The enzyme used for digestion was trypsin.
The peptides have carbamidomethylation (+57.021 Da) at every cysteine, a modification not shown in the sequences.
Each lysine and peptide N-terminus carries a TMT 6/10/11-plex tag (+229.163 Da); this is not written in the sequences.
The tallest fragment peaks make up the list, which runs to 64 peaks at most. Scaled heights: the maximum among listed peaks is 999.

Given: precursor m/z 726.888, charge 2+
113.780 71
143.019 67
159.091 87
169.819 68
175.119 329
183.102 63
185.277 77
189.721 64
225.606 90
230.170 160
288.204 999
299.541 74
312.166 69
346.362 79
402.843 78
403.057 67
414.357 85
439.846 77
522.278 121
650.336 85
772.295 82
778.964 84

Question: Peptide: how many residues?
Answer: Residue count: 9.

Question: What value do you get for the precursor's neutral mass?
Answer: Multiplying (m/z − 1.00728) by 2 gives a neutral mass of 1451.761 Da.

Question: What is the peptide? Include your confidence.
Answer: EYQTWLDLR
Reliability: high, 98%
Alternative assignments: -

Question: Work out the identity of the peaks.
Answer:
mz,ion
288.204,y(2)
175.119,y(1)
230.170,whole tag
522.278,b(2)
159.091,imm W
650.336,b(3)

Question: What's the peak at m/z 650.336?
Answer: Assignment for m/z 650.336: b(3), i.e. the first 3 residues (EYQ), charge 1+.

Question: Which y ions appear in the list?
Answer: y1 and y2.

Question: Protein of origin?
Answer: Serine/threonine-protein kinase D2 (PRKD2, Q9BZL6), residues 809 to 817.